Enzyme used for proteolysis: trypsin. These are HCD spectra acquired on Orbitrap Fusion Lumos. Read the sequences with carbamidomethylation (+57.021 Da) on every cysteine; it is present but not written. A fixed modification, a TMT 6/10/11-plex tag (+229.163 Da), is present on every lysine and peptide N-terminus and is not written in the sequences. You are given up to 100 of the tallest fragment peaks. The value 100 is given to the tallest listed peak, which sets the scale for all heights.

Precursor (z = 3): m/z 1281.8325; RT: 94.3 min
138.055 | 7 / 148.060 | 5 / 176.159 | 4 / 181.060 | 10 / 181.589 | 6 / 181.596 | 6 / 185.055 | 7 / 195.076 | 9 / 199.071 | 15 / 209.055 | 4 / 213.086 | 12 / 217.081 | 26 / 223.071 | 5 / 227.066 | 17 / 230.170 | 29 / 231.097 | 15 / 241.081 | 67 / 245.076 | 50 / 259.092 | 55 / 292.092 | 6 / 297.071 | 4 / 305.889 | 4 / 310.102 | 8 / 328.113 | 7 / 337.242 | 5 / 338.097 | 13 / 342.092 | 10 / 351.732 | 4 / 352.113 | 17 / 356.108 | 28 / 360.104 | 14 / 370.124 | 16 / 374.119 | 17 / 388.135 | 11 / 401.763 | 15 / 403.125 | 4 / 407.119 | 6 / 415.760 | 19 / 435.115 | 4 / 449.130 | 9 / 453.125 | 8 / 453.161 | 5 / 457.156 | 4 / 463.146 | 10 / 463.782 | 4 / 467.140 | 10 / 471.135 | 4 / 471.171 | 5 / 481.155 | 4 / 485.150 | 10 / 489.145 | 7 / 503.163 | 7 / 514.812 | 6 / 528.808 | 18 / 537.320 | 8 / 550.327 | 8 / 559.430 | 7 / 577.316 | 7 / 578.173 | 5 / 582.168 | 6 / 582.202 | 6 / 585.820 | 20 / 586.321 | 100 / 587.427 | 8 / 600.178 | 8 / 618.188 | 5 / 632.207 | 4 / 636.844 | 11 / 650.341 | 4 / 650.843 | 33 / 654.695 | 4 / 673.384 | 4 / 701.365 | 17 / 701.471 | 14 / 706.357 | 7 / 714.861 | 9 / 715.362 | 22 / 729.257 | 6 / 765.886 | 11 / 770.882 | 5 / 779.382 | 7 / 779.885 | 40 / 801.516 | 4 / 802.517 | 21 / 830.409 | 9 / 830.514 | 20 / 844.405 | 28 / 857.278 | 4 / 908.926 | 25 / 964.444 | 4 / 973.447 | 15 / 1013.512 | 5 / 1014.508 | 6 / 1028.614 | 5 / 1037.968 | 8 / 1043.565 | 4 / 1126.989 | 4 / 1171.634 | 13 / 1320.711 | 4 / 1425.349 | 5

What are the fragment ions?
148.06 y1 +E | 587.43 b1 +K | 701.47 b2 +N | 830.51 b3 +E | 415.76 b3^2 | 528.81 b5^2 +PE | 1171.63 b6 +D | 586.32 b6^2 | 650.84 b7^2 +E | 715.36 b8^2 +E | 779.89 b9^2 +E | 844.41 b10^2 +E | 908.93 b11^2 +E | 973.45 b12^2 +E | 1037.97 b13^2 +E | 259.09 y2-H2O | 374.12 y3-H2O | 503.16 y4-H2O | 618.19 y5-H2O | 577.32 b6-H2O^2 | 706.36 b8-H2O^2 | 770.88 b9-H2O^2 | 964.44 b12-H2O^2 | 559.43 a1 | 802.52 a3 | 217.08 internal ED-CO | 227.07 internal ED-H2O | 245.08 internal ED | 342.09 internal DED-H2O | 360.10 internal DED | 370.12 internal EEE-H2O | 388.14 internal EEE | 471.17 internal EPED | 489.15 internal EDED | 729.26 internal PEDEEE | 230.17 whole tag

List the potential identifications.
KNEPEDEEEEEEEEEDEDEEEEDEDEE
Reliability: 99%

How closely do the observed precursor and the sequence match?
Calculated m/z: 1281.8310; error: +1.2 ppm.

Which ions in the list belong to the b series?
b1, b2, b3, b5, b6, b7, b8, b9, b10, b11, b12 and b13.

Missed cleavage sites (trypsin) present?
No cut occurred after K1, so the count is 1.

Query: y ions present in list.
y1.